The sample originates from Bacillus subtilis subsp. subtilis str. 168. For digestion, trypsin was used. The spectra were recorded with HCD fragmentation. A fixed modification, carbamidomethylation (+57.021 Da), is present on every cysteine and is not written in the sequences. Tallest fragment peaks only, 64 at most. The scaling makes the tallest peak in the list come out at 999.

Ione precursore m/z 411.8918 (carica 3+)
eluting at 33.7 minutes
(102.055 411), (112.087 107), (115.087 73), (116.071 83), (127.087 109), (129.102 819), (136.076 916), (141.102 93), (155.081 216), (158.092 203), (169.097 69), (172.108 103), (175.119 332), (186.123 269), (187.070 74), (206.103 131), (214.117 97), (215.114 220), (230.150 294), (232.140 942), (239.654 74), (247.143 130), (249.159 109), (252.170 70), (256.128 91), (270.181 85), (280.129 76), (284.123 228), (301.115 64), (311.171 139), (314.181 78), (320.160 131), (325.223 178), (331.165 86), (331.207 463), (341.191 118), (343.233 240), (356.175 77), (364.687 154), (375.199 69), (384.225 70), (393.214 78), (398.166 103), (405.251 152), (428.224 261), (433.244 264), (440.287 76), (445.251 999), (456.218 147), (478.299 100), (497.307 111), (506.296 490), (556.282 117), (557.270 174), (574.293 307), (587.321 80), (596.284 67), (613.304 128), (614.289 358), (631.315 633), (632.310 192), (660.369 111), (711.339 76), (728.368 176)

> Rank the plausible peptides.
TKIYPGENVGR (prob. 0.98)

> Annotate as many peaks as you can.
imm. E (102.055) | imm. R-NH3 (112.087) | int. PG-CO (127.087) | imm. Y (136.076) | int. PG (155.081) | y1-NH3 (158.092) | y1 (175.119) | int. NV-CO (186.123) | int. GE (187.070) | int. NV (214.117) | y2-NH3 (215.114) | b2 (230.150) | y2 (232.140) | int. PGE (284.123) | int. GEN (301.115) | y3-NH3 (314.181) | b3-H2O (325.223) | y3 (331.207) | b3 (343.233) | y7-NH3^2 (356.175) | y7^2 (364.687) | int. PGEN (398.166) | int. KIY (405.251) | y4-NH3 (428.224) | y4 (445.251) | a4 (478.299) | b4 (506.296) | y5-H2O (556.282) | y5-NH3 (557.270) | y5 (574.293) | y6-H2O (613.304) | y6-NH3 (614.289) | y6 (631.315) | b6 (660.369) | y7-NH3 (711.339) | y7 (728.368)

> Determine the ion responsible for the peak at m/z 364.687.
The m/z 364.687 peak is y7^2, meaning the last 7 residues (PGENVGR), charge 2+.

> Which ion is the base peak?
The peak at m/z 445.251 is the ion y4, which here means the last 4 residues (NVGR), charge 1+.

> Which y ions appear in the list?
y1, y2, y3, y4, y5, y6 and y7.